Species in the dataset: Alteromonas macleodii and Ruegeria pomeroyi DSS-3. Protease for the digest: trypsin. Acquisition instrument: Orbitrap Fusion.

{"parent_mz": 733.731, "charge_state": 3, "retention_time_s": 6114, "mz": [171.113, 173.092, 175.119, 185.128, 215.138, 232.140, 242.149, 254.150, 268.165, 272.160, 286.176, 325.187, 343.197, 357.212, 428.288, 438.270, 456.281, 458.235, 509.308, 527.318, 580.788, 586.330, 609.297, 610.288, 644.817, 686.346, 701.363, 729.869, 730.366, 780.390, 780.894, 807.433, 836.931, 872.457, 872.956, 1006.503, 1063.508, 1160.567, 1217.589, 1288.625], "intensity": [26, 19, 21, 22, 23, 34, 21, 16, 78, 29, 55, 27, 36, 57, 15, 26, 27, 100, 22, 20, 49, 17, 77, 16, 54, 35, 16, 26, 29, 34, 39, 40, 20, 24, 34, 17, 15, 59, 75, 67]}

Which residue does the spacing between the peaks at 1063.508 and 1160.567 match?
Subtraction gives 97.059, which matches the residue mass of proline (P) (97.053).

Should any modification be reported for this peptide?
No.

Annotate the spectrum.
  171.113 internal AV
  173.092 b2
  175.119 y1
  185.128 internal LA
  215.138 internal TL
  232.140 y2
  242.149 internal AVA
  254.150 internal ITG-18
  268.165 b3-18
  272.160 internal ITG
  286.176 b3
  343.197 internal AITG
  357.212 b4
  428.288 a5
  438.270 b5-18
  456.281 b5
  458.235 y4
  509.308 b6-18
  527.318 b6
  580.788 y11^2+
  586.330 y5
  609.297 y12^2+
  644.817 y13^2+
  701.363 y14^2+
  729.869 y15^2+
  730.366 y15^2+ iso1
  780.390 y16^2+
  780.894 y16^2+ iso1
  836.931 y17^2+
  872.457 y18^2+
  872.956 y18^2+ iso1
  1006.503 y9
  1063.508 y10
  1160.567 y11
  1217.589 y12
  1288.625 y13

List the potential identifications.
#1 ATLAVAITGIAGPGGSEFKPEGR, confident

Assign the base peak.
That peak, m/z 458.235, is y4: the last 4 residues (PEGR), charge 1+.

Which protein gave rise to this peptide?
Competence/damage-inducible protein CinA domain protein (SPO2092, Q5LRN3, Ruegeria pomeroyi), residues 89 to 111.